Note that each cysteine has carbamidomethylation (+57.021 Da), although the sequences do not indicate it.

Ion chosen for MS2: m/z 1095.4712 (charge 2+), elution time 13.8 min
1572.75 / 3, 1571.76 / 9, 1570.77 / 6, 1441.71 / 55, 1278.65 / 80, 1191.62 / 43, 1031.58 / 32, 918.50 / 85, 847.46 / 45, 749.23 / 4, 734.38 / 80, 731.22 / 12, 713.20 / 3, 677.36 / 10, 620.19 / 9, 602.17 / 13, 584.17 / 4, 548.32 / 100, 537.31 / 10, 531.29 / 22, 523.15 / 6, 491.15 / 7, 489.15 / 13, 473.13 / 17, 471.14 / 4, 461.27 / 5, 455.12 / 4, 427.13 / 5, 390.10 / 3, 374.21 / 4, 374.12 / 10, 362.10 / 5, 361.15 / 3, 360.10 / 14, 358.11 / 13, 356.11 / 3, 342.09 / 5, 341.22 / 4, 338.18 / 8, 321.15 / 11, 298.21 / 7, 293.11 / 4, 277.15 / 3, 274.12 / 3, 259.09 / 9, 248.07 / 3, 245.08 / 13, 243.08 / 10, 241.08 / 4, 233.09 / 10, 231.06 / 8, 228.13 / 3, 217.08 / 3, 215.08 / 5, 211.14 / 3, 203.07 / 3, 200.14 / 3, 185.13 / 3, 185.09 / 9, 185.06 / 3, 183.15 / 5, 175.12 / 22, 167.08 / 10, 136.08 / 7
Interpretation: EMDDEEYSCIALGEPLYR (99%)
Molecular formula: C93H140N22O35S2
Error: -0.7 ppm
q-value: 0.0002
Observed mass: 2188.928 Da
Residues the ladder does not order: E1-E5, P15-L16
Peak annotations:
1572.75 / 3 "?", 1571.76 / 9 "?", 1570.77 / 6 "?", 1441.71 / 55 "y12", 1278.65 / 80 "y11", 1191.62 / 43 "y10", 1031.58 / 32 "y9", 918.50 / 85 "y8", 847.46 / 45 "y7", 749.23 / 4 "b6", 734.38 / 80 "y6", 731.22 / 12 "b6-H2O", 713.20 / 3 "?", 677.36 / 10 "y5", 620.19 / 9 "b5", 602.17 / 13 "b5-H2O", 584.17 / 4 "?", 548.32 / 100 "y4", 537.31 / 10 "?", 531.29 / 22 "y4-NH3", 523.15 / 6 "?", 491.15 / 7 "?", 489.15 / 13 "int. DDEE", 473.13 / 17 "b4-H2O", 471.14 / 4 "?", 461.27 / 5 "?", 455.12 / 4 "?", 427.13 / 5 "?", 390.10 / 3 "?", 374.21 / 4 "int. PLY", 374.12 / 10 "int. DEE", 362.10 / 5 "int. MDD", 361.15 / 3 "int. SCI", 360.10 / 14 "int. DDE", 358.11 / 13 "b3-H2O", 356.11 / 3 "int. DEE-H2O", 342.09 / 5 "int. DDE-H2O", 341.22 / 4 "?", 338.18 / 8 "y2", 321.15 / 11 "y2-NH3", 298.21 / 7 "int. IAL", 293.11 / 4 "int. EY", 277.15 / 3 "int. LY", 274.12 / 3 "int. CI", 259.09 / 9 "int. EE", 248.07 / 3 "int. SC", 245.08 / 13 "int. DE", 243.08 / 10 "b2-H2O", 241.08 / 4 "int. EE-H2O", 233.09 / 10 "a2", 231.06 / 8 "int. DD", 228.13 / 3 "?", 217.08 / 3 "int. DE-CO", 215.08 / 5 "?", 211.14 / 3 "int. PL", 203.07 / 3 "int. DD-CO", 200.14 / 3 "?", 185.13 / 3 "int. IA", 185.09 / 9 "?", 185.06 / 3 "?", 183.15 / 5 "int. PL-CO", 175.12 / 22 "y1", 167.08 / 10 "?", 136.08 / 7 "imm(Y)"

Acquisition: Sample details: material: cells. The peptides result from digestion with trypsin. Run on Orbitrap Fusion Lumos.